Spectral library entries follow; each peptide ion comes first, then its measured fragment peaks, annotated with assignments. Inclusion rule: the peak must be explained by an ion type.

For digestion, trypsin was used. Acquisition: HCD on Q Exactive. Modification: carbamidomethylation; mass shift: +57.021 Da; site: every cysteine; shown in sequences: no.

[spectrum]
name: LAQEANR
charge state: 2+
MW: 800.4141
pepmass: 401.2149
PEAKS
84.045 / 12 imm. E-H2O; 86.097 / 100 imm. L/I; 101.071 / 29 imm. Q; 102.055 / 14 imm. E; 157.133 / 49 a2+;
158.092 / 2 y1-NH3+; 173.092 / 5 internal EA-CO; 175.119 / 30 y1+; 183.076 / 5 internal EA-H2O; 185.128 / 28 b2+;
200.103 / 5 internal AQ; 201.087 / 22 internal EA; 289.161 / 8 y2+; 300.148 / 35 y5-H2O++; 309.154 / 5 y5++;
313.186 / 4 b3+; 343.172 / 3 y3-NH3+; 360.199 / 22 y3+; 489.242 / 30 y4+; 599.290 / 5 y5-H2O+;
600.273 / 12 y5-NH3+; 617.300 / 38 y5+; 671.317 / 2 y6-NH3+; 688.338 / 23 y6+
Probability correct: 99%

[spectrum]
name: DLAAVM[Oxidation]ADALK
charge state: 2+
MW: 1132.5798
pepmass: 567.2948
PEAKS
84.081 / 14 imm. K-NH3; 86.097 / 100 imm. L/I; 129.102 / 20 y1-H2O+; 130.086 / 10 y1-NH3+; 147.113 / 13 y1+;
201.123 / 53 a2+; 229.118 / 33 b2+; 242.149 / 8 internal AAV; 300.156 / 19 b3+; 371.192 / 7 b4+;
664.332 / 11 y6+; 699.401 / 6 y7-CH4SO+; 763.404 / 11 y7+; 770.441 / 6 y8-CH4SO+; 834.438 / 10 y8+;
841.477 / 8 y9-CH4SO+; 905.474 / 11 y9+
Probability correct: 95%

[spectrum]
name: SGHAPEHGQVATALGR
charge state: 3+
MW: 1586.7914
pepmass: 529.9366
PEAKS
110.072 / 36 imm. H; 158.092 / 14 y1-NH3+; 175.119 / 100 y1+; 232.140 / 7 y2+; 282.119 / 20 b3+;
286.178 / 7 internal TAL; 328.198 / 20 y3-NH3+; 353.156 / 12 b4+; 356.191 / 20 internal GQVA; 416.267 / 9 y4+;
451.198 / 26 b9++; 500.733 / 8 b10++; 505.282 / 10 y10++; 517.310 / 20 y5+; 588.347 / 30 y6+;
618.329 / 16 y12++; 653.847 / 14 y13++; 654.347 / 19 y13++ M+1; 687.417 / 18 y7+; 815.476 / 7 y8+;
872.494 / 14 y9+
Probability correct: 99%